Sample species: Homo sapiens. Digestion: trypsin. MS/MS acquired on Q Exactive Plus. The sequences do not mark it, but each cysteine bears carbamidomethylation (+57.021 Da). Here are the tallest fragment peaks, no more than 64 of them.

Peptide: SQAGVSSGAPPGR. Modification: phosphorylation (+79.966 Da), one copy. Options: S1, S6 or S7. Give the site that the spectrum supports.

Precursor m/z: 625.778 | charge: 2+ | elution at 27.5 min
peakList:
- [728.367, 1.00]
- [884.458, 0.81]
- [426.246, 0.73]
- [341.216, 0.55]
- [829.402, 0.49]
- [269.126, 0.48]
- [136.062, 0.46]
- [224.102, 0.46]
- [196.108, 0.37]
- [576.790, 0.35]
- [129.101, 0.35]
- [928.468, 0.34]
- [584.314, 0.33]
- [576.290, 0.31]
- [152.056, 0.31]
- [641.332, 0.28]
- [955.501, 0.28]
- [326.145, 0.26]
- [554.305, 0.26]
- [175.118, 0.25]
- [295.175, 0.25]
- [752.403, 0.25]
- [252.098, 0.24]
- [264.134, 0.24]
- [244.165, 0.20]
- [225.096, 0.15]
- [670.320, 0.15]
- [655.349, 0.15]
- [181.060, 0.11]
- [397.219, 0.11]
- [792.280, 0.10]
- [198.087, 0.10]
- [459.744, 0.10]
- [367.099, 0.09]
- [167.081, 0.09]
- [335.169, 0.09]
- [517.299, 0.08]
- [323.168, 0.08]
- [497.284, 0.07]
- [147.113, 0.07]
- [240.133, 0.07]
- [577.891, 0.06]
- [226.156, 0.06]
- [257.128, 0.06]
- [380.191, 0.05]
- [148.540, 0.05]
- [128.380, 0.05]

The ion evidence from y8 at 728.367, y10 at 884.458 and y11 at 955.501 matches a modified S1 and not a modification on S6. Looking at y7 at 641.332, y8 at 728.367 and y10 at 884.458, the match is with S1, not with S7. The modification is placed on S1, which gives S[Phospho]QAGVSSGAPPGR.

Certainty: very strong
Explained peaks:
y8 728.37
y10 884.46
y4 426.25
b3-H3PO4 269.13
precursor-H3PO4^2 576.79
y7 641.33
y11 955.50
b4-H3PO4 326.15
y6 554.31
y1 175.12
b2-H3PO4 198.09
b3 367.10
y5 497.28